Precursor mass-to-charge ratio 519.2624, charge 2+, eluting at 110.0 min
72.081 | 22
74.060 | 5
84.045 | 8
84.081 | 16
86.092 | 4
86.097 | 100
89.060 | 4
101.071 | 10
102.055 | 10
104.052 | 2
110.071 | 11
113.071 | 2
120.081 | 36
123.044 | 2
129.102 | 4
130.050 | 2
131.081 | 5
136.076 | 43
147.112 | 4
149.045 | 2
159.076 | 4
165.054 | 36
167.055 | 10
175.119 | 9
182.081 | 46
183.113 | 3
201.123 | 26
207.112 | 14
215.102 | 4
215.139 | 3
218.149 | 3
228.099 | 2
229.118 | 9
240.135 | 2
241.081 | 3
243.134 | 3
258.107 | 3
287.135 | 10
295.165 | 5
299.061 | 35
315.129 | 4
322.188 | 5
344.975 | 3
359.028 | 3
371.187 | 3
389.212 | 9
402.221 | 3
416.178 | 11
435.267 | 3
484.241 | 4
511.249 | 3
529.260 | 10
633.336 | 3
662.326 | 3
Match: TGQELVDLY (99%)
Molecular formula: C46H72N10O17 | Precursor mass error: +2.5 ppm | Intensity explained: 58% | Cleavages seen: 6 of 8 | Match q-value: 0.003 | Species: Plasmodium berghei | Order taken from the database: T1-G2, V6-D7
Peak identities: y1 at 182.081 | y2 at 295.165 | b2 at 159.076 | b3 at 287.135 | b4 at 416.178 | b5 at 529.260 | b5-H2O at 511.249 | a1 at 74.060 | a2 at 131.081 | DL-CO internal at 201.123 | VD internal at 215.102 | EL-CO internal at 215.139 | DL internal at 229.118 | EL internal at 243.134 | QE internal at 258.107 | GQE internal at 315.129 | Imm-V at 72.081 | Imm-E-H2O at 84.045 | Imm-L/I at 86.097 | Imm-Q at 101.071 | Imm-E at 102.055 | Imm-Y at 136.076

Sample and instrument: Proteins were subjected to digestion with trypsin. Run on Q Exactive Plus.